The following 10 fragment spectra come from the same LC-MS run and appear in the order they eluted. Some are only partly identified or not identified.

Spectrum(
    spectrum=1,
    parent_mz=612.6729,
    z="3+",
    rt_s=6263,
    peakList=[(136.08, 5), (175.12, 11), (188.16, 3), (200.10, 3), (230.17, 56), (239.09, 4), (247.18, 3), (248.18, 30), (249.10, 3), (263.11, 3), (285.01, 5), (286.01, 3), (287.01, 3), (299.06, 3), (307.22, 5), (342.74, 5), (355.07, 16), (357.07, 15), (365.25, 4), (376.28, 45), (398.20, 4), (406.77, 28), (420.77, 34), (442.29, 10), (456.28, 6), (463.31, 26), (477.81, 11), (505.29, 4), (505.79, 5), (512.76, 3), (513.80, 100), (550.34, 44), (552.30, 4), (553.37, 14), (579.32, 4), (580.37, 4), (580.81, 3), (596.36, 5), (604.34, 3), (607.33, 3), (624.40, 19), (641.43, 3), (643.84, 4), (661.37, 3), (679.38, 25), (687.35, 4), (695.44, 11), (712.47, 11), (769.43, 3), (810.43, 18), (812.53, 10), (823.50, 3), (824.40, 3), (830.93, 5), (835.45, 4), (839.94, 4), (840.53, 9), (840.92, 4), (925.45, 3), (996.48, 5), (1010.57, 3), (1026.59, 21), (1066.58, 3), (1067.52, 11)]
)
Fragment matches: 376.28 [y1], 463.31 [y2], 550.34 [y3], 679.38 [y4], 810.43 [y5], 925.45 [y6], 996.48 [y7], 641.43 [b4], 712.47 [b5], 840.53 [b6], 420.77 [b6 2+], 456.28 [b7 2+], 1026.59 [b8], 513.80 [b8 2+], 579.32 [b9 2+], 643.84 [b10 2+], 687.35 [b11 2+], 661.37 [y4-H2O], 553.37 [b3-NH3], 624.40 [b4-NH3], 695.44 [b5-NH3], 823.50 [b6-NH3], 505.29 [b8-NH3 2+], 812.53 [a6], 200.10 [int(AQ)], 230.17 [whole tag], 505.79 [b8-NH3 2+ iso1]
Sequence: [+229.1629]-RLAAAQADMESSK[+229.1629]
Est. probability: 99%
Mass error: -0.4 ppm
Backbone bonds with an ion: 9 of 12
Protein: Guanylate kinase (GUK1, Q16774)
Taxon: Homo sapiens

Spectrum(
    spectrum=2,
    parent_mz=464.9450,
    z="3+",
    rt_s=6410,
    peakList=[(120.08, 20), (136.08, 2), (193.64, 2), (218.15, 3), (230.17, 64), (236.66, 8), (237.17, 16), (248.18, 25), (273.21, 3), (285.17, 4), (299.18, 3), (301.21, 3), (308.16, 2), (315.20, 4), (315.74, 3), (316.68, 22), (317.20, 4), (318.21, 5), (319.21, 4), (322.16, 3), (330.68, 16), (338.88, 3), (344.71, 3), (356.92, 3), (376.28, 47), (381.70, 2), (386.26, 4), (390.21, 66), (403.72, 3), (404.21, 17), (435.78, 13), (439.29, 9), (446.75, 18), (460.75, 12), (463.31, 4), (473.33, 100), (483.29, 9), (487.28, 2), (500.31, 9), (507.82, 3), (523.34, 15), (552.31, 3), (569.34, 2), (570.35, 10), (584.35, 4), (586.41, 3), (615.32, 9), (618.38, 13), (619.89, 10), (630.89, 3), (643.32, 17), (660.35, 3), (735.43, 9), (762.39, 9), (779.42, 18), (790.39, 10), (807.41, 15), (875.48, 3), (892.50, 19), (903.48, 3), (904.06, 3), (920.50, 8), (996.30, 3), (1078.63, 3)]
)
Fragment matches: 376.28 [y1], 473.33 [y2], 237.17 [y2 2+], 586.41 [y3], 193.64 [b1 2+], 500.31 [b2], 660.35 [b3], 330.68 [b3 2+], 807.41 [b4], 404.21 [b4 2+], 920.50 [b5], 460.75 [b5 2+], 483.29 [b2-NH3], 643.32 [b3-NH3], 322.16 [b3-NH3 2+], 790.39 [b4-NH3], 903.48 [b5-NH3], 779.42 [a4], 892.50 [a5], 120.08 [immonium F], 230.17 [whole tag]
Sequence: [+229.1629]-RNC[+57.0215]FIPK[+229.1629]
Est. probability: 99%
Mass error: +1.3 ppm
Backbone bonds with an ion: 6 of 6
Protein: Dihydropyrimidine dehydrogenase [NADP(+)] (DPYD, Q12882)
Taxon: Homo sapiens

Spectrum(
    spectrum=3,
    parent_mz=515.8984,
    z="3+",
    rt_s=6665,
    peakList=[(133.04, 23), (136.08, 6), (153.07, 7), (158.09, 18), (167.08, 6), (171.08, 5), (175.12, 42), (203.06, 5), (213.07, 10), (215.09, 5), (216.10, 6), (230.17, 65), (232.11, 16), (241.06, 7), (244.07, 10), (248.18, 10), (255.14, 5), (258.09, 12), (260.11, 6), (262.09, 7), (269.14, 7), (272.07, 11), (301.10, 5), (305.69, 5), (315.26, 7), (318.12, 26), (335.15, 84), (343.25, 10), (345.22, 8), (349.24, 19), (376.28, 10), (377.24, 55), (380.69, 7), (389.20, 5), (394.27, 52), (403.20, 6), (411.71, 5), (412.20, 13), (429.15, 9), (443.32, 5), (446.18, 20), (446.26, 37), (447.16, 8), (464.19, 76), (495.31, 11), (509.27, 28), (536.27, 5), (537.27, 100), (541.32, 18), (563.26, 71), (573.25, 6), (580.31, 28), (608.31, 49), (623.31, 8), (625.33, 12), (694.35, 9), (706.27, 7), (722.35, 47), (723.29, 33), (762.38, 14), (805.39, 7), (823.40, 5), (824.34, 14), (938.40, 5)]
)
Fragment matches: 175.12 [y1], 335.15 [y2], 464.19 [y3], 563.26 [y4], 723.29 [y5], 824.34 [y6], 377.24 [b1], 537.27 [b2], 608.31 [b3], 722.35 [b4], 823.40 [b5], 158.09 [y1-NH3], 318.12 [y2-NH3], 446.18 [y3-H2O], 447.16 [y3-NH3], 706.27 [y5-NH3], 805.39 [b5-H2O], 349.24 [a1], 509.27 [a2], 580.31 [a3], 694.35 [a4], 216.10 [int(NT)], 232.11 [int(C[+57.0215]V-CO)], 244.07 [int(TC[+57.0215]-H2O)], 260.11 [int(C[+57.0215]V)], 262.09 [int(TC[+57.0215])], 133.04 [immonium C(cam)], 230.17 [whole tag]
Sequence: [+229.1629]-FC[+57.0215]ANTC[+57.0215]VEC[+57.0215]R
Est. probability: 99%
Mass error: -0.2 ppm
Backbone bonds with an ion: 9 of 9
Protein: Four and a half LIM domains protein 1 (FHL1, Q13642)
Taxon: Homo sapiens

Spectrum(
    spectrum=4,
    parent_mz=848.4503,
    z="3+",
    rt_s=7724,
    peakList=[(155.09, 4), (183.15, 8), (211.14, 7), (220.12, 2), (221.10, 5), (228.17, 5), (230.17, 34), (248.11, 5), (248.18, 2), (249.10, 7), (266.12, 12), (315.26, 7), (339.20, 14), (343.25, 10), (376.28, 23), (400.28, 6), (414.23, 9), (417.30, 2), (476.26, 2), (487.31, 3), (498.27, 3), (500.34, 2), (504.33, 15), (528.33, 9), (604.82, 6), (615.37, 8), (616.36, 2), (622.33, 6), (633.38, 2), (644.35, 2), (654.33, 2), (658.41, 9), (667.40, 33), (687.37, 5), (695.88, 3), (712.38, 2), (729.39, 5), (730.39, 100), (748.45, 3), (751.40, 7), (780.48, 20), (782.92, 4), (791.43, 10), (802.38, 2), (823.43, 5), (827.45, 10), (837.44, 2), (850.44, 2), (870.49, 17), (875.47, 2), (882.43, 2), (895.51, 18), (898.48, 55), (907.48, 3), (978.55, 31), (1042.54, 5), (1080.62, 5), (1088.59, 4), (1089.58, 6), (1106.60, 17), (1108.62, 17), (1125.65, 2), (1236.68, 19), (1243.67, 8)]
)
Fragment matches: 376.28 [y1], 504.33 [y2], 667.40 [y3], 780.48 [y4], 895.51 [y5], 1042.54 [y6], 654.33 [y8 2+], 823.43 [y11 2+], 907.48 [y13 2+], 343.25 [b1], 400.28 [b2], 528.33 [b3], 615.37 [b4], 730.39 [b5], 827.45 [b6], 898.48 [b7], 1108.62 [b9], 1236.68 [b10], 687.37 [b11 2+], 751.40 [b12 2+], 882.43 [b14 2+], 487.31 [y2-NH3], 978.55 [y6-CH4SO], 1106.60 [y7-CH4SO], 1243.67 [y8-CH4SO], 622.33 [y8-CH4SO 2+], 791.43 [y11-CH4SO 2+], 850.44 [y12-NH3 2+], 875.47 [y13-CH4SO 2+], 712.38 [b5-H2O], 315.26 [a1], 500.34 [a3], 870.49 [a7], 1080.62 [a9], 183.15 [int(PL-CO)], 211.14 [int(PL)], 266.12 [int(QH)], 339.20 [int(PLQ)], 476.26 [int(PLQH)], 644.35 [int(PAPLQH)], 230.17 [whole tag]
Sequence: [+229.1629]-LGQSDPAPLQHQM[+15.9949]DIYQK[+229.1629]
Est. probability: 99%
Mass error: +1.4 ppm
Backbone bonds with an ion: 16 of 17
Protein: Transketolase (TKT, P29401)
Taxon: Homo sapiens

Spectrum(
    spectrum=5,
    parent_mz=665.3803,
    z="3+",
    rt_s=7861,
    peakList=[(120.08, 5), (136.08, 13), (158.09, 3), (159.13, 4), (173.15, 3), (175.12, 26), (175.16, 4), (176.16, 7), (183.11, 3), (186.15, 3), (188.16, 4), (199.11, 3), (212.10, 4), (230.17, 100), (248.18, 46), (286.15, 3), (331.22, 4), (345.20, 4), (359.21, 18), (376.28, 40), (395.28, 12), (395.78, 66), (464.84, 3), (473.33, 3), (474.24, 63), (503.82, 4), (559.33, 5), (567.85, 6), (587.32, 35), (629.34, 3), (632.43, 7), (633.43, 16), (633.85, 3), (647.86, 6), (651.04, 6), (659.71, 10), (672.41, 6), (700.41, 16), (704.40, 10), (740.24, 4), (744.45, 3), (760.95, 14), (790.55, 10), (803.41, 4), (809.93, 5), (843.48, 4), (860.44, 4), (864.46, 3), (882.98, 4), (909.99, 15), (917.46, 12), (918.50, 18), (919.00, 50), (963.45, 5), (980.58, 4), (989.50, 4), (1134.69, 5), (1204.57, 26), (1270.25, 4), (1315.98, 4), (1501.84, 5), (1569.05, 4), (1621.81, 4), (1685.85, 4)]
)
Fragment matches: 376.28 [y1], 790.55 [y3], 395.78 [y3 2+], 503.82 [y5 2+], 1134.69 [y7], 567.85 [y7 2+], 647.86 [y8 2+], 704.40 [y9 2+], 760.95 [y10 2+], 359.21 [b1], 474.24 [b2], 587.32 [b3], 700.41 [b4], 860.44 [b5], 917.46 [b6], 1204.57 [b9], 809.93 [b11 2+], 331.22 [a1], 559.33 [a3], 672.41 [a4], 230.17 [whole tag]
Sequence: [+229.1629]-EDLLC[+57.0215]GATDGK[+229.1629]K[+229.1629]
Est. probability: 99%
Mass error: +3.4 ppm
Backbone bonds with an ion: 9 of 11
Protein: Cation-independent mannose-6-phosphate receptor (IGF2R, P11717)
Taxon: Homo sapiens

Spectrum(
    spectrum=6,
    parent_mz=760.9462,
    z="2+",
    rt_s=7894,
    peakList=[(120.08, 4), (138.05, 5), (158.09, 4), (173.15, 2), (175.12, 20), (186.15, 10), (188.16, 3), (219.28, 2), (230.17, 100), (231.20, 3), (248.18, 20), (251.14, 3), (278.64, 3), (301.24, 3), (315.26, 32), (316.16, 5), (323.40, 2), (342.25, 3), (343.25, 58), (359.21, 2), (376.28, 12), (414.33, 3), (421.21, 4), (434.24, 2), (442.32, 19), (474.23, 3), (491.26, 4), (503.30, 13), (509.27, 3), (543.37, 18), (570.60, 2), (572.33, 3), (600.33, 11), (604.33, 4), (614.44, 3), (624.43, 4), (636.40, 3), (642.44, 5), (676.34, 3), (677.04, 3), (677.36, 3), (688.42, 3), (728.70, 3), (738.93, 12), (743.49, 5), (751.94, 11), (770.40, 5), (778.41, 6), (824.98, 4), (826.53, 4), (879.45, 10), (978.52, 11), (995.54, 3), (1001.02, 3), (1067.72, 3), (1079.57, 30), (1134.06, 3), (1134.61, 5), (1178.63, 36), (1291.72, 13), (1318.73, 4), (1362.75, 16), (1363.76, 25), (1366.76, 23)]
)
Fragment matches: 175.12 [y1], 434.24 [y4], 491.26 [y5], 677.36 [y7], 778.41 [y8], 879.45 [y9], 978.52 [y10], 1079.57 [y11], 1178.63 [y12], 343.25 [b1], 442.32 [b2], 543.37 [b3], 642.44 [b4], 743.49 [b5], 158.09 [y1-NH3], 316.16 [y3-NH3], 474.23 [y5-NH3], 624.43 [b4-H2O], 826.53 [b6-H2O], 315.26 [a1], 414.33 [a2], 614.44 [a4], 751.94 [precursor-H2O 2+], 230.17 [whole tag]
Sequence: [+229.1629]-LVTVTTSVGTGTR
Est. probability: 99%
Mass error: +0.4 ppm
Backbone bonds with an ion: 9 of 12
Protein: Tuberin (TSC2, P49815)
Taxon: Homo sapiens

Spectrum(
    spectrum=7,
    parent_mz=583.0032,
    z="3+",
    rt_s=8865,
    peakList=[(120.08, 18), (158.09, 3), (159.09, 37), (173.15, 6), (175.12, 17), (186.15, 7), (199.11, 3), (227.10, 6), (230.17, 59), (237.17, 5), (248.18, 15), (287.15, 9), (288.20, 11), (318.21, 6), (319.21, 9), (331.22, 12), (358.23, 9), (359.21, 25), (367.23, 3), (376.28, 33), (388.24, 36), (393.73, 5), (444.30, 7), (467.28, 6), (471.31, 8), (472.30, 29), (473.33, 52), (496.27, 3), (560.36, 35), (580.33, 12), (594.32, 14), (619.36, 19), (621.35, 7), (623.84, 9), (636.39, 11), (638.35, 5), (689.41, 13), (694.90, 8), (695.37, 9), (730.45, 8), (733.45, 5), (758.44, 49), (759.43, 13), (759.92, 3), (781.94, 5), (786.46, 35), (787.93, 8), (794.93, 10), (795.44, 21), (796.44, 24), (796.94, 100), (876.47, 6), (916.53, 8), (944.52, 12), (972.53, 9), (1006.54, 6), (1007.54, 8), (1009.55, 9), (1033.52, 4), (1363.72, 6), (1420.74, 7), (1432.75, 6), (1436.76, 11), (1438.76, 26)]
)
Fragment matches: 376.28 [y1], 473.33 [y2], 237.17 [y2 2+], 560.36 [y3], 689.41 [y4], 786.46 [y5], 393.73 [y5 2+], 972.53 [y6], 638.35 [y8 2+], 694.90 [y9 2+], 359.21 [b1], 472.30 [b2], 619.36 [b3], 388.24 [b4 2+], 594.32 [b7 2+], 758.44 [b4-NH3], 944.52 [b5-NH3], 331.22 [a1], 444.30 [a2], 199.11 [int(PE-CO)], 227.10 [int(PE)], 120.08 [immonium F], 159.09 [immonium W], 230.17 [whole tag]
Sequence: [+229.1629]-EIFRWPESPK[+229.1629]
Est. probability: 99%
Mass error: +0.4 ppm
Backbone bonds with an ion: 9 of 9

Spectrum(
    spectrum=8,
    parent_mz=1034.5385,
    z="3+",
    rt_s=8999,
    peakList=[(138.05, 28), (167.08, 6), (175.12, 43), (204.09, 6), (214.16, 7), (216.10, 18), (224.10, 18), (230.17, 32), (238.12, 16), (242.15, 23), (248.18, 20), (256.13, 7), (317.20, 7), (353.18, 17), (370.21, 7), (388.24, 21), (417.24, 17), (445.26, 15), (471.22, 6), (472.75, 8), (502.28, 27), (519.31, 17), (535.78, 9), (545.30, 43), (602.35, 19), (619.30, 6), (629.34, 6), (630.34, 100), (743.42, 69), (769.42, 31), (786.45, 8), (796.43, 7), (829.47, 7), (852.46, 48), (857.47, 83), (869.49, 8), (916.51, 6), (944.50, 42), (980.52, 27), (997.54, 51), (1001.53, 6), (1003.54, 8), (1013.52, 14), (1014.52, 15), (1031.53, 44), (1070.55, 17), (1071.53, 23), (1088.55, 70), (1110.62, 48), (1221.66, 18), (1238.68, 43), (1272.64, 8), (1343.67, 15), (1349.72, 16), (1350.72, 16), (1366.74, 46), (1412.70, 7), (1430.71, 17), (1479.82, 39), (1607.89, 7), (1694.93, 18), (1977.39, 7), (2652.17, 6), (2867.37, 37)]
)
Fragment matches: 175.12 [y1], 417.24 [y3], 545.30 [y4], 786.45 [y6], 317.20 [b1], 388.24 [b2], 445.26 [b3], 502.28 [b4], 630.34 [b5], 743.42 [b6], 857.47 [b7], 944.50 [b8], 1031.53 [b9], 1088.55 [b10], 1272.64 [b12], 1343.67 [b13], 1430.71 [b14], 769.42 [y6-NH3], 997.54 [y8-CH4SO], 1110.62 [y9-CH4SO], 1238.68 [y10-CH4SO], 1366.74 [y11-CH4SO], 1479.82 [y12-CH4SO], 1607.89 [y13-CH4SO], 1694.93 [y14-CH4SO], 1013.52 [b9-H2O], 1070.55 [b10-H2O], 1071.53 [b10-NH3], 1412.70 [b14-H2O], 602.35 [a5], 829.47 [a7], 916.51 [a8], 1003.54 [a9], 214.16 [int(QL-CO)], 216.10 [int(SQ)], 238.12 [int(PSA-H2O)], 242.15 [int(QL)], 256.13 [int(PSA)], 370.21 [int(QLQ)], 471.22 [int(PSASQ)], 230.17 [whole tag], 1014.52 [b9-H2O iso1]
Sequence: [+229.1629]-SAGGQLNSSGPSASQLQQLQM[+15.9949]QLQLER
Est. probability: 90%
Mass error: +5.2 ppm
Backbone bonds with an ion: 17 of 26
Protein: E3 ubiquitin-protein ligase KCMF1 (KCMF1, Q9P0J7)
Taxon: Homo sapiens

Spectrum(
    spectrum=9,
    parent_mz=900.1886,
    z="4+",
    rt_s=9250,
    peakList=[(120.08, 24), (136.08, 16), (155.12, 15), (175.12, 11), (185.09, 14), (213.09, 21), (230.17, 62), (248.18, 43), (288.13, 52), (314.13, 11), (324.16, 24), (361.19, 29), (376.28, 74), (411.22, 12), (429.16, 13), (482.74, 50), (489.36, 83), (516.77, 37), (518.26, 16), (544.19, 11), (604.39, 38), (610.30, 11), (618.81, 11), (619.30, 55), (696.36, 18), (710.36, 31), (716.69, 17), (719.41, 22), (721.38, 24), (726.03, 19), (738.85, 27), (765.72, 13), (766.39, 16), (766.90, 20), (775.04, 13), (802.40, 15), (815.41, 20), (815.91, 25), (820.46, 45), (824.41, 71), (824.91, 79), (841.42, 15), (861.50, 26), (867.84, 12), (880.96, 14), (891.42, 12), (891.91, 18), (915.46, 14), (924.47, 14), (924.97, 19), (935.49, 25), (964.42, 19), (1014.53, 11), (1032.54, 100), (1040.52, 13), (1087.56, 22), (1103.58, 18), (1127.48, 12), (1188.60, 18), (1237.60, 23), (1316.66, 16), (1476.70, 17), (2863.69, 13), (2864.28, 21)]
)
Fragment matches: 376.28 [y1], 489.36 [y2], 604.39 [y3], 719.41 [y4], 820.46 [y5], 935.49 [y6], 1032.54 [y7], 516.77 [y7 2+], 1103.58 [y8], 721.38 [b4], 361.19 [b4 2+], 482.74 [b6 2+], 518.26 [b7 2+], 1014.53 [y7-H2O], 314.13 [int(PDT)], 429.16 [int(PDTD)], 544.19 [int(PDTDD)], 120.08 [immonium F], 136.08 [immonium Y], 230.17 [whole tag]
Sequence: [+229.1629]-YRGDQDATM[+15.9949]SILDISM[+15.9949]MTGFAPDTDDLK[+229.1629]
Est. probability: 35%
Next best: [+229.1629]-YRGDQDATM[+15.9949]SILDISMM[+15.9949]TGFAPDTDDLK[+229.1629], probability 30%; [+229.1629]-YRGDQDATMSILDISM[+15.9949]M[+15.9949]TGFAPDTDDLK[+229.1629], probability 25%
Protein: Complement C3 (C3, P01024)
Taxon: Homo sapiens

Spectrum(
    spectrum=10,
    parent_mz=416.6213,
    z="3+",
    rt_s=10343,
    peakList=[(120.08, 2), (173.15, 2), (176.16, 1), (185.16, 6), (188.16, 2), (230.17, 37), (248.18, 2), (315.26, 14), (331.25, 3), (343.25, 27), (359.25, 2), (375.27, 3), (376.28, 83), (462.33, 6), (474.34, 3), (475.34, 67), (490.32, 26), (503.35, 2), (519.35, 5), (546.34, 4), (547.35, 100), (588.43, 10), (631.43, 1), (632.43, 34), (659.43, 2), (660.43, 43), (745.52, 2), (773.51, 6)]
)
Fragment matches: 376.28 [y1], 475.34 [y2], 588.43 [y3], 343.25 [b1], 490.32 [b2], 547.35 [b3], 660.43 [b4], 773.51 [b5], 359.25 [y1-NH3], 315.26 [a1], 462.33 [a2], 519.35 [a3], 632.43 [a4], 745.52 [a5], 120.08 [immonium F], 230.17 [whole tag]
Sequence: [+229.1629]-LFGLLVK[+229.1629]
Est. probability: 99%
Mass error: +0.2 ppm
Backbone bonds with an ion: 6 of 6

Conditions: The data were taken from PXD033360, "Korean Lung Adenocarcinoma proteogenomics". organism=Homo sapiens. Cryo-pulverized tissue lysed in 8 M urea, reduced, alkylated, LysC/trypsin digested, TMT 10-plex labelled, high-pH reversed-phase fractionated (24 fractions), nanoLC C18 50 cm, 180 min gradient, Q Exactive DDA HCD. The proteins had been digested by trypsin. How were the spectra acquired? On Q Exactive, using HCD.